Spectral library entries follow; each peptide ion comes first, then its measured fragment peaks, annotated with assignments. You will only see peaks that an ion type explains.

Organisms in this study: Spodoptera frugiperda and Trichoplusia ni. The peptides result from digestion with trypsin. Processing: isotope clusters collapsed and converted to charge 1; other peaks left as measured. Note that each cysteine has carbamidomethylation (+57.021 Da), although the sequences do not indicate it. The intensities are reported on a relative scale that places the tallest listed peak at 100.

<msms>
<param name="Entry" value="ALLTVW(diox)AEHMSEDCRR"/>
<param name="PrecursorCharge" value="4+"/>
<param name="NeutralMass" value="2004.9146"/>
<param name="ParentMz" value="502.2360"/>
<m_z>157.13 175.12 185.13 246.13 491.25 545.73 570.25 610.25 610.75 746.30 1290.52 1508.60 1607.67 1708.72</m_z>
<rel>50 11 19 24 4 12 14 5 6 34 51 84 100 75</rel>
<annotation>"a2" "y1" "b2" "y3 2+" "y3" "y8 2+" "y13 3+" "y9 2+" "y9 2+ 13C" "y11-NH3 2+" "y10" "y11" "y12" "y13"</annotation>
</msms>
Conf.: strong

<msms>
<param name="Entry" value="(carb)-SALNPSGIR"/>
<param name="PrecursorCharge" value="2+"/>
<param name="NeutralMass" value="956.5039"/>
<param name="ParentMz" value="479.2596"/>
<m_z>131.05 175.12 184.07 202.08 287.17 315.17 512.28 529.31 643.35 756.44 827.47</m_z>
<rel>3 18 33 5 5 5 4 100 54 13 5</rel>
<annotation>"b1" "y1" "b2-H2O" "b2" "a3" "b3" "y5-NH3" "y5" "y6" "y7" "y8"</annotation>
</msms>
Conf.: strong

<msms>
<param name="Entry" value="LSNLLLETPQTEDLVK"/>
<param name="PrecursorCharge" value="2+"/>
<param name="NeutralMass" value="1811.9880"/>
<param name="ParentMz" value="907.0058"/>
<m_z>129.10 130.09 147.11 200.14 202.08 226.12 227.18 228.13 246.18 297.16 315.17 327.17 341.22 359.27 400.26 410.24 411.22 428.25 474.29 513.34 524.31 541.34 571.24 603.33 704.38 929.49 1030.53 1141.57 1159.58 1272.67</m_z>
<rel>3 4 6 12 12 5 4 3 18 20 81 5 7 6 22 4 4 33 5 7 7 24 16 5 5 82 55 24 56 100</rel>
<annotation>"y1-H2O" "y1-NH3" "y1" "int. NL-CO" "int. SN" "int. PQ" "int. LL" "int. NL" "y2" "b3-H2O" "b3" "int. TPQ" "int. NLL" "y3" "a4" "b4-H2O" "b4-NH3" "b4" "y4" "a5" "b5-NH3" "b5" "int. PQTED" "y5" "y6" "y8" "y9" "y10-H2O" "y10" "y11"</annotation>
</msms>
Conf.: strong